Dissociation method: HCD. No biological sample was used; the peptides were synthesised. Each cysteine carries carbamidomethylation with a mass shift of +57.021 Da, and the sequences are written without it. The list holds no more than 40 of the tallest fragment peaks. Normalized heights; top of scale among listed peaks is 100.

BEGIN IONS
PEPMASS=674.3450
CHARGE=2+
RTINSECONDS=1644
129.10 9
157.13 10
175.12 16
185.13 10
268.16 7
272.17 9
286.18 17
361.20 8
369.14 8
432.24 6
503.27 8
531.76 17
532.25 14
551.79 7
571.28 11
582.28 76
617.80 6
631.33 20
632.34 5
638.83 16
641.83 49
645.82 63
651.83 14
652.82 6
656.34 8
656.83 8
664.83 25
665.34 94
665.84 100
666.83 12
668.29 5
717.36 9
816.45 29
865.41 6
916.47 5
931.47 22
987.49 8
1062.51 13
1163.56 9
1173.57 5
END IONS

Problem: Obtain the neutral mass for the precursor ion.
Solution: From (m/z − 1.00728) × 2 we get 1346.675 Da.

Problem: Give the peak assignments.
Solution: [(175.12, "y1"), (361.20, "y2"), (432.24, "y3"), (503.27, "y4"), (631.33, "y5"), (816.45, "y7"), (931.47, "y8"), (1062.51, "y9"), (531.76, "y9++"), (1163.56, "y10"), (582.28, "y10++"), (638.83, "y11++"), (185.13, "b2"), (286.18, "b3"), (532.25, "b5"), (717.36, "b7"), (916.47, "b9"), (987.49, "b10"), (1173.57, "b11"), (268.16, "b3-H2O"), (157.13, "a2"), (665.34, "parent-H2O++"), (665.84, "parent-NH3++")]

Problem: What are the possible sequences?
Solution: ALTMDGKQAAWR, confident, 99%